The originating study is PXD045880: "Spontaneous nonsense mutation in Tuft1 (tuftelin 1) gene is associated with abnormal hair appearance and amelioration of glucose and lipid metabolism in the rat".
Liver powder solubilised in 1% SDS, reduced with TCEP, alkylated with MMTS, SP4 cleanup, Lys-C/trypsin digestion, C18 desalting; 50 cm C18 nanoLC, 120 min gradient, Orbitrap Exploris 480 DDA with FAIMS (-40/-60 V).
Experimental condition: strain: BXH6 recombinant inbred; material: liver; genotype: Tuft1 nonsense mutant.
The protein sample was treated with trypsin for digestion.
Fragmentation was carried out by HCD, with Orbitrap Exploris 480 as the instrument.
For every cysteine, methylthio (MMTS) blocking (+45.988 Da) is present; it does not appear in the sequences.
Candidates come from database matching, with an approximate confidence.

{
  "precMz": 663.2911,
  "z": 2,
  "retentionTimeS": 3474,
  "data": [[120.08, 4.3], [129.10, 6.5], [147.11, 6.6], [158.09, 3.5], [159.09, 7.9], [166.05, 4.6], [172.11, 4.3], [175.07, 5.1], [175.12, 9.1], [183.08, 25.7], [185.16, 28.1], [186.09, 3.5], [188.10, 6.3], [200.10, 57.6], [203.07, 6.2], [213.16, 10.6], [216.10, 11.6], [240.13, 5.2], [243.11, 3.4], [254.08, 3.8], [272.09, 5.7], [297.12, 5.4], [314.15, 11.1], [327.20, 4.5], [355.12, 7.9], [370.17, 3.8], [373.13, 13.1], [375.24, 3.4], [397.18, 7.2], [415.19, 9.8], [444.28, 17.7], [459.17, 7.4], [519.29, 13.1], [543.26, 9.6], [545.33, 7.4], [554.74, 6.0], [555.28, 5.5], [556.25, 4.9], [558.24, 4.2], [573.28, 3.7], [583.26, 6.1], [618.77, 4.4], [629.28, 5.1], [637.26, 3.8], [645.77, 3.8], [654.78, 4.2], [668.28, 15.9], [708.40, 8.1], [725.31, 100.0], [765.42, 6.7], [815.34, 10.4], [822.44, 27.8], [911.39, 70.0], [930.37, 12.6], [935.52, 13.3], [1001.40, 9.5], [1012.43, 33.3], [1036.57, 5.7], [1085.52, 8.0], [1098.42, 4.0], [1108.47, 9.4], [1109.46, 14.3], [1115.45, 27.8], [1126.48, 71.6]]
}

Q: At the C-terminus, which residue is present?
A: Arginine (R)

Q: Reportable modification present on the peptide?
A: No modification to report.

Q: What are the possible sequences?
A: AQNTWGCGSSLR (0.99)

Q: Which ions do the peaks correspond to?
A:
y(7) 725.31
y(10) 1126.48
y(8) 911.39
b(2) 200.10
y(9) 1012.43
b(2)-NH3 183.08
y(6) 668.28
y(10)-NH3 1109.46
y(5) 519.29
int. NT 216.10
b(3) 314.15
b(4) 415.19
y(10)-H2O 1108.47
y(1) 175.12
imm. W 159.09
b(4)-H2O 397.18
int. NT-CO 188.10
b(5)-H2O 583.26
y(10)-H2O^2 554.74
b(3)-NH3 297.12
int. SS 175.07
y(11)-H2O^2 618.77
a(2) 172.11
precursor-NH3^2 654.78
y(1)-NH3 158.09
y(3) 375.24
int. QN 243.11

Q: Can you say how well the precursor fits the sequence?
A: By calculation the m/z is 663.2899, which means an error of +1.8 ppm.

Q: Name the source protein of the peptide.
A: Prelamin-A/C (C2.1, P70482), residues 403 to 414 (other genes whose proteins hold it: 1).

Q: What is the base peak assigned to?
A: The ion observed at m/z 725.31 is y(7). It represents the last 7 residues (GCGSSLR), charge 1+.

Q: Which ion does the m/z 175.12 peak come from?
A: m/z 175.12, ion y(1), the last residue (R), charge 1+.